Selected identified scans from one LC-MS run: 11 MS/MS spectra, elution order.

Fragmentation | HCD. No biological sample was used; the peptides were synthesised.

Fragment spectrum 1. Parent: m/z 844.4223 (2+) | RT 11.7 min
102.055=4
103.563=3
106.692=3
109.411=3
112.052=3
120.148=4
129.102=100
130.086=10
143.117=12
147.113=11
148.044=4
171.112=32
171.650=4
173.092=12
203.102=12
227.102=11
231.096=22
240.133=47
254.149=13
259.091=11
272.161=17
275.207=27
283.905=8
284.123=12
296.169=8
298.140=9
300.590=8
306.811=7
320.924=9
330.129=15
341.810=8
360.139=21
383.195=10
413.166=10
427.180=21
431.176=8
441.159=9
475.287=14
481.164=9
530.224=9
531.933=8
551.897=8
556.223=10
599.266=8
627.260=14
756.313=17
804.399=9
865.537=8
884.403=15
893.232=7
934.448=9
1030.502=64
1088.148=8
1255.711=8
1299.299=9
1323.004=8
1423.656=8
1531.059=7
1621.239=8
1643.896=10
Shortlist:
#1 VATEEKPEAEEAEKK (confident, 99%)
Peak assignments: 147.113 -> y1 | 275.207 -> y2 | 475.287 -> y4 | 1030.502 -> y9 | 171.112 -> b2 | 272.161 -> b3 | 129.102 -> y1-H2O | 130.086 -> y1-NH3 | 254.149 -> b3-H2O | 383.195 -> b4-H2O | 143.117 -> a2 | 298.140 -> internal PEA | 330.129 -> internal EAE | 360.139 -> internal TEE | 427.180 -> internal PEAE | 431.176 -> internal ATEE | 556.223 -> internal PEAEE | 627.260 -> internal PEAEEA | 102.055 -> immonium E

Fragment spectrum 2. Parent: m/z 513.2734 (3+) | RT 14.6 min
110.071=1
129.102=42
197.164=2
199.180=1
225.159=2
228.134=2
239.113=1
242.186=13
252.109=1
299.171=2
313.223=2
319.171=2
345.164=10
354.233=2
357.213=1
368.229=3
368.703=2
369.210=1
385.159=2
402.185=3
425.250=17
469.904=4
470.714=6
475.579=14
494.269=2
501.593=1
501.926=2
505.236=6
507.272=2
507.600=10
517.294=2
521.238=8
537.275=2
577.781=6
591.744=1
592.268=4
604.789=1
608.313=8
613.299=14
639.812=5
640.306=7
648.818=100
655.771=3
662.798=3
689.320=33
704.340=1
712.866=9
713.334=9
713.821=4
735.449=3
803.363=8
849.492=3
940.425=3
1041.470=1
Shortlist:
#1 LKAALTHNPSGEGSR (confident, 99%)
Peak assignments: 319.171 -> y3 | 505.236 -> y5 | 592.268 -> y6 | 689.320 -> y7 | 345.164 -> y7++ | 803.363 -> y8 | 402.185 -> y8++ | 940.425 -> y9 | 470.714 -> y9++ | 1041.470 -> y10 | 521.238 -> y10++ | 577.781 -> y11++ | 613.299 -> y12++ | 648.818 -> y13++ | 712.866 -> y14++ | 475.579 -> y14+++ | 242.186 -> b2 | 313.223 -> b3 | 735.449 -> b7 | 368.229 -> b7++ | 849.492 -> b8 | 425.250 -> b8++ | 517.294 -> b10++ | 604.789 -> y12-NH3++ | 639.812 -> y13-H2O++ | 640.306 -> y13-NH3++ | 225.159 -> b2-NH3 | 507.272 -> precursor-H2O+++ | 507.600 -> precursor-NH3+++ | 239.113 -> internal TH | 252.109 -> internal HN | 357.213 -> internal AALT | 110.071 -> immonium H

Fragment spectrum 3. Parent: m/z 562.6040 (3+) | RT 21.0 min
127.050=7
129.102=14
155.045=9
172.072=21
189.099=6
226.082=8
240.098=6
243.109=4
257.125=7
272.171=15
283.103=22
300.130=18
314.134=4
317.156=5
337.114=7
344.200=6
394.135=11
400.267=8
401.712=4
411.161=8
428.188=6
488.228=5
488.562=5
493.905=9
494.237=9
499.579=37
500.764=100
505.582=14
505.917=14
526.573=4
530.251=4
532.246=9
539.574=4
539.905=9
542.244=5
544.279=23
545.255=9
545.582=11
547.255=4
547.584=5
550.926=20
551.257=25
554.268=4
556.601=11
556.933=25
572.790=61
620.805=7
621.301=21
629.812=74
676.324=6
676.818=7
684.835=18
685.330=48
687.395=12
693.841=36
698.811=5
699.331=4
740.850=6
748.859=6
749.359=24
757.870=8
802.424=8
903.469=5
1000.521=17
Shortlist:
#1 GNQQNGSPTDWTKPR (confident, 99%)
Peak assignments: 272.171 -> y2 | 400.267 -> y3 | 687.395 -> y5 | 344.200 -> y5++ | 802.424 -> y6 | 401.712 -> y6++ | 903.469 -> y7 | 1000.521 -> y8 | 500.764 -> y8++ | 544.279 -> y9++ | 572.790 -> y10++ | 629.812 -> y11++ | 693.841 -> y12++ | 757.870 -> y13++ | 505.582 -> y13+++ | 172.072 -> b2 | 300.130 -> b3 | 428.188 -> b4 | 620.805 -> y11-H2O++ | 621.301 -> y11-NH3++ | 684.835 -> y12-H2O++ | 685.330 -> y12-NH3++ | 748.859 -> y13-H2O++ | 749.359 -> y13-NH3++ | 155.045 -> b2-NH3 | 283.103 -> b3-NH3 | 411.161 -> b4-NH3 | 698.811 -> b13-H2O++ | 556.601 -> precursor-H2O+++ | 556.933 -> precursor-NH3+++ | 243.109 -> internal NQ | 257.125 -> internal QQ | 314.134 -> internal PTD | 505.917 -> y13+++ iso1

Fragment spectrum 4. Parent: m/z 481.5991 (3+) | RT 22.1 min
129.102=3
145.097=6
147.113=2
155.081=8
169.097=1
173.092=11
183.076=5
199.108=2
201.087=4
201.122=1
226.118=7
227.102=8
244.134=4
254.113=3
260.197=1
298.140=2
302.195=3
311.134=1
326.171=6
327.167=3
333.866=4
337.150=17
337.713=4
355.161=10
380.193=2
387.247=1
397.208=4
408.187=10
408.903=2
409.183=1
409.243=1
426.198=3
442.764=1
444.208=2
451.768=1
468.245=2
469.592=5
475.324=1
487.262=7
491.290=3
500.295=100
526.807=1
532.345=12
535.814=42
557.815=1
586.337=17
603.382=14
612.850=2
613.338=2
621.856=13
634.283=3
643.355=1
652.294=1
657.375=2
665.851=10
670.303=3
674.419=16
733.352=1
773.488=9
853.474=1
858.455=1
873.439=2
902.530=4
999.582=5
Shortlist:
#1 EAATAPEVAAGSKLK (confident, 99%)
Peak assignments: 147.113 -> y1 | 260.197 -> y2 | 475.324 -> y4 | 532.345 -> y5 | 603.382 -> y6 | 302.195 -> y6++ | 674.419 -> y7 | 337.713 -> y7++ | 773.488 -> y8 | 387.247 -> y8++ | 902.530 -> y9 | 451.768 -> y9++ | 999.582 -> y10 | 500.295 -> y10++ | 535.814 -> y11++ | 586.337 -> y12++ | 621.856 -> y13++ | 657.375 -> y14++ | 201.087 -> b2 | 444.208 -> b5 | 670.303 -> b7 | 129.102 -> y1-H2O | 442.764 -> y9-H2O++ | 491.290 -> y10-H2O++ | 526.807 -> y11-H2O++ | 612.850 -> y13-H2O++ | 613.338 -> y13-NH3++ | 183.076 -> b2-H2O | 254.113 -> b3-H2O | 355.161 -> b4-H2O | 426.198 -> b5-H2O | 652.294 -> b7-H2O | 173.092 -> a2 | 169.097 -> internal AP | 199.108 -> internal PE-CO | 227.102 -> internal PE | 298.140 -> internal APE | 326.171 -> internal PEV | 397.208 -> internal APEV | 468.245 -> internal PEVAA

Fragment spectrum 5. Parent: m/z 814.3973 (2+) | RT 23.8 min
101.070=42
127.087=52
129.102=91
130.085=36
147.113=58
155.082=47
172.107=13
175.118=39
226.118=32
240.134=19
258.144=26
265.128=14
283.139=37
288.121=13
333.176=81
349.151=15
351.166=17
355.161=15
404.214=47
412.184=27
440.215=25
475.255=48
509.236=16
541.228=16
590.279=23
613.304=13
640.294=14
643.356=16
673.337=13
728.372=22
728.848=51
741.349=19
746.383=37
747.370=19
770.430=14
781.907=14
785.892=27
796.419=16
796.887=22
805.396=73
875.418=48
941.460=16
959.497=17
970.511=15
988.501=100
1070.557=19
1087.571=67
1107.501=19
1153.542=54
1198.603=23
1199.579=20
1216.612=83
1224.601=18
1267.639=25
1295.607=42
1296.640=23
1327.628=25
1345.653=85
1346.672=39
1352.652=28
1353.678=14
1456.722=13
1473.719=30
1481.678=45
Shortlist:
#1 GPQEEVLERDAAGEK (confident, 99%)
Peak assignments: 147.113 -> y1 | 333.176 -> y3 | 404.214 -> y4 | 475.255 -> y5 | 590.279 -> y6 | 746.383 -> y7 | 875.418 -> y8 | 988.501 -> y9 | 1087.571 -> y10 | 1216.612 -> y11 | 1345.653 -> y12 | 673.337 -> y12++ | 1473.719 -> y13 | 785.892 -> y14++ | 155.082 -> b2 | 283.139 -> b3 | 412.184 -> b4 | 541.228 -> b5 | 640.294 -> b6 | 1153.542 -> b10 | 1224.601 -> b11 | 1295.607 -> b12 | 1352.652 -> b13 | 1481.678 -> b14 | 741.349 -> b14++ | 129.102 -> y1-H2O | 130.085 -> y1-NH3 | 258.144 -> y2-H2O | 728.372 -> y7-H2O | 970.511 -> y9-H2O | 1070.557 -> y10-NH3 | 1198.603 -> y11-H2O | 1199.579 -> y11-NH3 | 1327.628 -> y12-H2O | 728.848 -> y13-NH3++ | 265.128 -> b3-H2O | 127.087 -> a2 | 805.396 -> precursor-H2O++ | 226.118 -> internal PQ | 355.161 -> internal PQE | 101.070 -> immonium Q

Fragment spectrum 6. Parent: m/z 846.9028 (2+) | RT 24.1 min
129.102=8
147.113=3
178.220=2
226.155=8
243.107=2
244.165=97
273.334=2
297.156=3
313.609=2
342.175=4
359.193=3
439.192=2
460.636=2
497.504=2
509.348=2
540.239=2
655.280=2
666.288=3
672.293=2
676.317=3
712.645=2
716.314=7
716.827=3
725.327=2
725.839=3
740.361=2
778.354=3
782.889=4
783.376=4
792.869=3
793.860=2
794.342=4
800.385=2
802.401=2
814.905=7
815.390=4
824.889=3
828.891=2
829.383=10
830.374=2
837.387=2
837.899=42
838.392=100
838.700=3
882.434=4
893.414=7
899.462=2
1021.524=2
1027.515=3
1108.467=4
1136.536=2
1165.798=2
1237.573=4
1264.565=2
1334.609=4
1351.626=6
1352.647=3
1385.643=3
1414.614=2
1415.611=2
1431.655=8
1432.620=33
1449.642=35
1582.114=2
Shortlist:
#1 QGGVNTDKVQC[Carbamidomethyl]FDPK (confident, 99%)
Peak assignments: 147.113 -> y1 | 244.165 -> y2 | 359.193 -> y3 | 666.288 -> y5 | 794.342 -> y6 | 893.414 -> y7 | 1021.524 -> y8 | 1136.536 -> y9 | 1237.573 -> y10 | 1351.626 -> y11 | 676.317 -> y11++ | 725.839 -> y12++ | 243.107 -> b3 | 342.175 -> b4 | 672.293 -> b7 | 800.385 -> b8 | 899.462 -> b9 | 1027.515 -> b10 | 1334.609 -> b12 | 1449.642 -> b13 | 725.327 -> b13++ | 129.102 -> y1-H2O | 226.155 -> y2-H2O | 439.192 -> b5-NH3 | 540.239 -> b6-NH3 | 882.434 -> b9-NH3 | 1432.620 -> b13-NH3 | 716.314 -> b13-H2O++ | 837.899 -> precursor-H2O++ | 838.392 -> precursor-NH3++

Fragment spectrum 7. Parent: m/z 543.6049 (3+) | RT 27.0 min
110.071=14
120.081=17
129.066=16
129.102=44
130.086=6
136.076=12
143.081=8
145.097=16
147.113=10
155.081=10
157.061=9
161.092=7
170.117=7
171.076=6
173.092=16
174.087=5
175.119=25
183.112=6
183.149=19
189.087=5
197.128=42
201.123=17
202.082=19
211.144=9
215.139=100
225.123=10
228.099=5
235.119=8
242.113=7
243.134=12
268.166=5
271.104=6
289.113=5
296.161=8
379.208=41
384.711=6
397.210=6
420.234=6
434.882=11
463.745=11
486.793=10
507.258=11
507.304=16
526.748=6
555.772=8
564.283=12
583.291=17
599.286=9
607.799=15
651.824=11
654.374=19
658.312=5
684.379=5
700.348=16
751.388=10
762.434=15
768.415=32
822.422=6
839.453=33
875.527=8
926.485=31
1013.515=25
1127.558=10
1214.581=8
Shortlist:
#1 EIATSNSSANFKGFR (confident, 99%)
Peak assignments: 175.119 -> y1 | 379.208 -> y3 | 507.304 -> y4 | 654.374 -> y5 | 768.415 -> y6 | 384.711 -> y6++ | 839.453 -> y7 | 420.234 -> y7++ | 926.485 -> y8 | 463.745 -> y8++ | 1013.515 -> y9 | 507.258 -> y9++ | 1127.558 -> y10 | 564.283 -> y10++ | 1214.581 -> y11 | 607.799 -> y11++ | 243.134 -> b2 | 751.388 -> y6-NH3 | 822.422 -> y7-NH3 | 555.772 -> y10-NH3++ | 599.286 -> y11-NH3++ | 225.123 -> b2-H2O | 296.161 -> b3-H2O | 397.210 -> b4-H2O | 215.139 -> a2 | 145.097 -> internal AT-CO | 155.081 -> internal AT-H2O | 161.092 -> internal TS-CO | 171.076 -> internal TS-H2O | 173.092 -> internal AT | 174.087 -> internal SN-CO | 189.087 -> internal TS | 202.082 -> internal SN | 271.104 -> internal SNS-H2O | 289.113 -> internal SNS | 120.081 -> immonium F

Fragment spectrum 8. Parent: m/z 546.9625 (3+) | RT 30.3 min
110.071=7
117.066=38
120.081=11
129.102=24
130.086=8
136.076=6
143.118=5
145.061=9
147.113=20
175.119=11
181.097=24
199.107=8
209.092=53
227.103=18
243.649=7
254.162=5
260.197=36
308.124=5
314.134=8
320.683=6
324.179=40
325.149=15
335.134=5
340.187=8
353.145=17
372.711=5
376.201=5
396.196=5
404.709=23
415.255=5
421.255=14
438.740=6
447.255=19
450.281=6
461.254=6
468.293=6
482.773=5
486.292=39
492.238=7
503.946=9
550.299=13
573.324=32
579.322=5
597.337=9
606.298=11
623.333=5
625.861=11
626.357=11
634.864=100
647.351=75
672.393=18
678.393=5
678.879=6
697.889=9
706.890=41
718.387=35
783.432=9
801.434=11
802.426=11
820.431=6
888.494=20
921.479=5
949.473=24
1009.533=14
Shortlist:
#1 EPGSPRLTEVSPELK (confident, 99%)
Peak assignments: 147.113 -> y1 | 260.197 -> y2 | 486.292 -> y4 | 243.649 -> y4++ | 573.324 -> y5 | 672.393 -> y6 | 801.434 -> y7 | 634.864 -> y11++ | 706.890 -> y13++ | 503.946 -> y14+++ | 227.103 -> b2 | 129.102 -> y1-H2O | 130.086 -> y1-NH3 | 783.432 -> y7-H2O | 625.861 -> y11-H2O++ | 697.889 -> y13-H2O++ | 209.092 -> b2-H2O | 353.145 -> b4-H2O | 606.298 -> b6-H2O | 820.431 -> b8-H2O | 949.473 -> b9-H2O | 199.107 -> a2 | 117.066 -> internal GS-CO | 145.061 -> internal GS | 254.162 -> internal PR | 314.134 -> internal SPE | 340.187 -> internal PEL | 468.293 -> internal PRLT | 597.337 -> internal PRLTE | 626.357 -> y11-H2O++ iso1

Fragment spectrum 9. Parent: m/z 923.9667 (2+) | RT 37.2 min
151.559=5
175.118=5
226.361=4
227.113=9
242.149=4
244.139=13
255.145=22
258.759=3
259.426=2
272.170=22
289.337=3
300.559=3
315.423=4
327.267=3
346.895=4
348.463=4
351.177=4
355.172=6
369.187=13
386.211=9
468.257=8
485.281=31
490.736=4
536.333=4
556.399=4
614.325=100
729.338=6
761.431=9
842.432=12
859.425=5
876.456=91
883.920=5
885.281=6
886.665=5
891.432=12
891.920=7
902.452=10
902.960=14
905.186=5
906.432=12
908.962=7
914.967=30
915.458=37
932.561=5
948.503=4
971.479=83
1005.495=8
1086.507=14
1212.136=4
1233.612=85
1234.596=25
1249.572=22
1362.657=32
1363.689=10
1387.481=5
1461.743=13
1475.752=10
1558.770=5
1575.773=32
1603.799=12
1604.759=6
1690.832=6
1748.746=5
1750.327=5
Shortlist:
#1 SRQLLYDELDEVNPR (confident, 99%)
Peak assignments: 175.118 -> y1 | 272.170 -> y2 | 386.211 -> y3 | 614.325 -> y5 | 729.338 -> y6 | 842.432 -> y7 | 971.479 -> y8 | 1086.507 -> y9 | 1249.572 -> y10 | 1475.752 -> y12 | 1603.799 -> y13 | 244.139 -> b2 | 485.281 -> b4 | 761.431 -> b6 | 876.456 -> b7 | 1005.495 -> b8 | 1233.612 -> b10 | 1362.657 -> b11 | 1461.743 -> b12 | 1575.773 -> b13 | 255.145 -> y2-NH3 | 369.187 -> y3-NH3 | 227.113 -> b2-NH3 | 355.172 -> b3-NH3 | 468.257 -> b4-NH3 | 859.425 -> b7-NH3 | 914.967 -> precursor-H2O++ | 915.458 -> precursor-NH3++ | 242.149 -> internal QL

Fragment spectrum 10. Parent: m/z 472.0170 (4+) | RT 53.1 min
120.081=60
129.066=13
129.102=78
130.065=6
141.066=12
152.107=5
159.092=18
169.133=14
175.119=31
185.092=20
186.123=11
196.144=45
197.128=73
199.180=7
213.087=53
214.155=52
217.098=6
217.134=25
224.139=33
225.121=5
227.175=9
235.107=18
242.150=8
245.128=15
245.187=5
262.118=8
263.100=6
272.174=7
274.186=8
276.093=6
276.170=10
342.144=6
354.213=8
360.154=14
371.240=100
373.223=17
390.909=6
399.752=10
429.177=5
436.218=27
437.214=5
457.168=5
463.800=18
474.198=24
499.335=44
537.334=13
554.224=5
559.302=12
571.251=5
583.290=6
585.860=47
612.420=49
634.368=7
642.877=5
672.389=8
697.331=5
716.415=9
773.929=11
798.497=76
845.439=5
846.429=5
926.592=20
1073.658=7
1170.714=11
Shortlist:
#1 QLPDFNPFKWLKPVR (confident, 99%)
Peak assignments: 175.119 -> y1 | 274.186 -> y2 | 371.240 -> y3 | 186.123 -> y3++ | 499.335 -> y4 | 612.420 -> y5 | 798.497 -> y6 | 399.752 -> y6++ | 926.592 -> y7 | 463.800 -> y7++ | 1073.658 -> y8 | 537.334 -> y8++ | 1170.714 -> y9 | 585.860 -> y9++ | 390.909 -> y9+++ | 642.877 -> y10++ | 716.415 -> y11++ | 773.929 -> y12++ | 242.150 -> b2 | 354.213 -> y3-NH3 | 634.368 -> y10-NH3++ | 224.139 -> b2-H2O | 225.121 -> b2-NH3 | 436.218 -> b4-H2O | 583.290 -> b5-H2O | 697.331 -> b6-H2O | 214.155 -> a2 | 169.133 -> internal PV-CO | 185.092 -> internal PD-CO | 197.128 -> internal PV | 213.087 -> internal PD | 217.134 -> internal PF-CO | 235.107 -> internal DF-CO | 245.128 -> internal PF | 262.118 -> internal FN | 263.100 -> internal DF | 276.170 -> internal FK | 360.154 -> internal PDF | 373.223 -> internal PFK | 474.198 -> internal PDFN | 559.302 -> internal PFKW | 571.251 -> internal PDFNP | 672.389 -> internal PFKWL | 120.081 -> immonium F | 159.092 -> immonium W

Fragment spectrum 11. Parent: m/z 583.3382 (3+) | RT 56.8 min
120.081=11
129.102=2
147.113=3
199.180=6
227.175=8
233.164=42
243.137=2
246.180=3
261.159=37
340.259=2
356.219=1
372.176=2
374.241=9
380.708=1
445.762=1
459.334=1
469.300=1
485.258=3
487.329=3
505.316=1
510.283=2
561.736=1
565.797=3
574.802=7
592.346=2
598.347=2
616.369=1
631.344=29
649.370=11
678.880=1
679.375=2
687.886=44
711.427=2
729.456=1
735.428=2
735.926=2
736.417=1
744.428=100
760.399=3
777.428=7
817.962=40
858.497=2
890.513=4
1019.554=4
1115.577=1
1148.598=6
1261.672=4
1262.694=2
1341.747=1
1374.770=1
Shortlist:
#1 IFILLEELQGSMKVK (confident, 99%)
Peak assignments: 147.113 -> y1 | 246.180 -> y2 | 505.316 -> y4 | 592.346 -> y5 | 649.370 -> y6 | 777.428 -> y7 | 890.513 -> y8 | 445.762 -> y8++ | 1019.554 -> y9 | 510.283 -> y9++ | 1148.598 -> y10 | 574.802 -> y10++ | 1261.672 -> y11 | 631.344 -> y11++ | 1374.770 -> y12 | 687.886 -> y12++ | 744.428 -> y13++ | 817.962 -> y14++ | 261.159 -> b2 | 374.241 -> b3 | 487.329 -> b4 | 729.456 -> b6 | 858.497 -> b7 | 129.102 -> y1-H2O | 760.399 -> y7-NH3 | 380.708 -> y7-NH3++ | 565.797 -> y10-H2O++ | 678.880 -> y12-H2O++ | 679.375 -> y12-NH3++ | 735.428 -> y13-H2O++ | 233.164 -> a2 | 459.334 -> a4 | 199.180 -> internal IL-CO | 227.175 -> internal IL | 340.259 -> internal ILL | 356.219 -> internal LLE | 372.176 -> internal LEE | 469.300 -> internal ILLE | 485.258 -> internal LLEE | 120.081 -> immonium F | 735.926 -> y13-H2O++ iso1